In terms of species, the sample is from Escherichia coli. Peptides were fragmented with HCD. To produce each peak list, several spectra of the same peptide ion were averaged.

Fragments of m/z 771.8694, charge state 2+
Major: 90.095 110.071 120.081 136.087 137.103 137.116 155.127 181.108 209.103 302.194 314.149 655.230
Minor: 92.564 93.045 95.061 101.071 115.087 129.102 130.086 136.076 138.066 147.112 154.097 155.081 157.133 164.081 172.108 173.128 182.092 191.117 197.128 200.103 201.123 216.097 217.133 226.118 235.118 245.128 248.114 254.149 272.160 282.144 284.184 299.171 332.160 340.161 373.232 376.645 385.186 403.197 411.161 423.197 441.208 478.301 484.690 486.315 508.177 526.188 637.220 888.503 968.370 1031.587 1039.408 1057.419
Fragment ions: Imm-H at 110.071 | Imm-F at 120.081 | y1-H2O at 137.116 | y1 at 155.127 | a2 at 181.108 | b2 at 209.103 | internal-PF-CO at 217.133 | internal-PF at 245.128 | internal-SAL-H2O at 254.149 | internal-SAL at 272.160 | y2-H2O at 284.184 | y2 at 302.194 | internal-PFS-H2O at 314.149 | internal-PFS at 332.160 | y3 at 373.232 | b7++ at 376.645 | internal-PFSA at 403.197 | b4 at 411.161 | b9-H2O++ at 484.690 | y4 at 486.315 | b5-H2O at 508.177 | b5 at 526.188 | b6-H2O at 637.220 | b6 at 655.230 | y8 at 888.503 | b9-H2O at 968.370 | b10-H2O at 1039.408 | b10 at 1057.419
Call: HASDDEPFSALAFK[Label:13C(6)15N(2)]
Conf.: 0.99
Other possibilities: -
Mods: a heavy SILAC label on K14 | Explained intensity: 65% | Backbone bonds with an ion: 9 of 13 | Source protein: Elongation factor G (fusA, P0A6M8) | Position in protein: 310-323 | Taxon: Escherichia coli | Residues whose order the peaks leave open: H1-A2, S3-D4, F8-A10